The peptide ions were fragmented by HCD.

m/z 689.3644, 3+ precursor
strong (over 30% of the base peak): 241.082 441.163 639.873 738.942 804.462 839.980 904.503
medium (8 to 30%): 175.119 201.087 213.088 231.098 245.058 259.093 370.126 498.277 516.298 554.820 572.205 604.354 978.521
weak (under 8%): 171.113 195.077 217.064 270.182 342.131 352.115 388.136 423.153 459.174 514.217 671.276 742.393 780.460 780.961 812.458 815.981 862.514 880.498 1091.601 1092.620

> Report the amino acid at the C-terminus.
Arginine [R].

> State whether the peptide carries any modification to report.
None.

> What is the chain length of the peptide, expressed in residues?
It has 18 residues.

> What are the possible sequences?
EEEAMVVAVIPRPEPMLR
Assignment confidence: near certain

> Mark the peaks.
175.12 [y1], 516.30 [y4], 742.39 [y6], 498.28 [y8++], 554.82 [y9++], 604.35 [y10++], 639.87 [y11++], 738.94 [y13++], 804.46 [y14++], 839.98 [y15++], 904.50 [y16++], 259.09 [b2], 388.14 [b3], 459.17 [b4], 978.52 [y8-NH3], 1091.60 [y9-NH3], 241.08 [b2-H2O], 370.13 [b3-H2O], 441.16 [b4-H2O], 572.21 [b5-H2O], 671.28 [b6-H2O], 231.10 [a2], 171.11 [int(VA)], 201.09 [int(EA)], 270.18 [int(VVA)]

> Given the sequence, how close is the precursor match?
Computed m/z 689.3639, giving +0.7 ppm error.

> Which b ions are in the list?
b2, b3 and b4.

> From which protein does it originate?
Spindlin interactor and repressor of chromatin-binding protein (SPINDOC, Q9BUA3), residues 25 to 42.